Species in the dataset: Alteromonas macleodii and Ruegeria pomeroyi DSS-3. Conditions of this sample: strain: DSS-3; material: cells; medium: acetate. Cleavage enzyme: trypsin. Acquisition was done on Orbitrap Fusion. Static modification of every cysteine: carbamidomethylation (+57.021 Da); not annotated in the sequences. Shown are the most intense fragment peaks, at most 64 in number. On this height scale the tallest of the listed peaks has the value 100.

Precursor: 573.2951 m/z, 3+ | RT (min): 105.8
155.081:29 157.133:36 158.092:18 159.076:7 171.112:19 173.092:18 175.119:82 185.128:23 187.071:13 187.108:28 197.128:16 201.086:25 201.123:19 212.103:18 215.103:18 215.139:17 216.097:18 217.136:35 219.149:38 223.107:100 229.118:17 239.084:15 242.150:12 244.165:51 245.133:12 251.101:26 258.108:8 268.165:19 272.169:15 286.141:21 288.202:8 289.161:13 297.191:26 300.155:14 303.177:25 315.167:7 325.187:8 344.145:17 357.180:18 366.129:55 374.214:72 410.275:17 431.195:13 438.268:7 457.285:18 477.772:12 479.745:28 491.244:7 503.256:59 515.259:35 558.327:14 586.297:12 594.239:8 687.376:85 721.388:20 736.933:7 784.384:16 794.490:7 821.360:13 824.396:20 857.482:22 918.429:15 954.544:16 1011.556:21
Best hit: SYDVEIGPGLIAEAGAR
Certainty: almost certain, 99%
Competing matches: none
PTMs: none
Molecular formula: C75H120N20O26
Calculated mass: 1716.8683 Da
Precursor error: -2.8 ppm
Matched intensity: 60%
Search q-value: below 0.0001
Organism: Ruegeria pomeroyi
Precursor neutral mass: 1716.863 Da
Order not fixed by the main ion series: S1-Y2, V4-E5, G9-L10, I11-A12, G15-A16
Fragment ions: 223.11 a2 | 687.38 y7 | 175.12 y1 | 374.21 y4 | 503.26 y5 | 366.13 b3 | 157.13 internal IA-CO | 155.08 internal GP | 187.11 internal DV-CO | 251.10 b2 | 201.09 internal AE | 303.18 y3 | 185.13 internal IA | 857.48 y9 | 1011.56 y11 | 268.17 internal IGP | 171.11 internal IG | 201.12 internal VE-CO | 212.10 internal GPG | 158.09 y1-NH3 | 173.09 internal AE-CO | 215.10 internal DV | 344.15 internal DVE | 229.12 internal VE | 300.16 internal EIG | 477.77 y10++ | 258.11 internal EAG | 325.19 internal IGPG | 594.24 b5